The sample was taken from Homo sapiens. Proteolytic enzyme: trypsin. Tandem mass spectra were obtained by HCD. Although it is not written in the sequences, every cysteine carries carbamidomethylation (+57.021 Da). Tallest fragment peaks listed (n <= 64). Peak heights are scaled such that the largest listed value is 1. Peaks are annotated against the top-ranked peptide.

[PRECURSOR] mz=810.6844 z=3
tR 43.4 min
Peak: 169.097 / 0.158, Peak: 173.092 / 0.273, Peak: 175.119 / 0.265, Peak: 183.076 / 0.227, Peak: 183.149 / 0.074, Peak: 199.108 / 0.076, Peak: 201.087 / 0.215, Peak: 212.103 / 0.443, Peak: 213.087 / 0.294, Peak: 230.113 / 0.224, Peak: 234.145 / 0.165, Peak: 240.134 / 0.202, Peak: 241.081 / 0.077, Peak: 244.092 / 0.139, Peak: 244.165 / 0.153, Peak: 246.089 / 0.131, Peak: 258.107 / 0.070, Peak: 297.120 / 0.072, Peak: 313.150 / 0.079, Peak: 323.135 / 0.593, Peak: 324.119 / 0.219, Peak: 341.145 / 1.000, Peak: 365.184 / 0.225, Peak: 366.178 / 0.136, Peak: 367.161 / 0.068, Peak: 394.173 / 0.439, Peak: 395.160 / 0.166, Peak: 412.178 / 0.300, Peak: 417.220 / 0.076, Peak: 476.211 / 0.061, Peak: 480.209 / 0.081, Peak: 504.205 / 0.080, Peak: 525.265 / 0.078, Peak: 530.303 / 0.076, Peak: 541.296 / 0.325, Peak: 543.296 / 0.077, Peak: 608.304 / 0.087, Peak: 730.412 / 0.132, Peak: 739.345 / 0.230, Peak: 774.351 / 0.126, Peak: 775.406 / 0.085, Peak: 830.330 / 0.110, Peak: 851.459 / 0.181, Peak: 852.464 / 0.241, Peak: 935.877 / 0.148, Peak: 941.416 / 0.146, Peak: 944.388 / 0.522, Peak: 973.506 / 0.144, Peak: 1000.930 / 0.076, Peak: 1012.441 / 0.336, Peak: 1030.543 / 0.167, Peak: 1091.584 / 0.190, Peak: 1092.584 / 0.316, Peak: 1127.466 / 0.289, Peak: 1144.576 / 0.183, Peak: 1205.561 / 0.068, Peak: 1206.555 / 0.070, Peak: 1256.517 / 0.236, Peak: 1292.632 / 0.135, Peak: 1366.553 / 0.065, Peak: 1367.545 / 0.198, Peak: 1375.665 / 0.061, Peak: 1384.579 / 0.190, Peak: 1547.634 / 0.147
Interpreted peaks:
ion	m/z
y2	234.145
y3	365.184
y4	480.209
y5	608.304
y6	739.345
y8	941.416
y9	1012.441
y10	1127.466
y11	1256.517
y12	1384.579
y13	1547.634
y16^2+	944.388
y17^2+	1000.930
b2	201.087
b3	258.107
y12-H2O	1366.553
y12-NH3	1367.545
y16-NH3^2+	935.877
b2-H2O	183.076
b4-H2O	341.145
b5-H2O	412.178
b6-H2O	525.265
a2	173.092
a3	230.113
int PD	213.087
int DQ	244.092
int PDQY	504.205
Interpretation: EAGTALPDQYQEDASDMKDMSK, probability 99%
Modified residues: none
Precursor error: -2.0 ppm
Explained intensity: 49%
Bonds covered: 15 of 21
Protein: Suppressor of IKBKE 1 (SIKE1, Q9BRV8)
Organism: Homo sapiens
Precursor neutral mass: 2429.031 Da
Residues whose order the peaks leave open: E1-A2, T4-A5, P7-Q9, S15-D16, S21-K22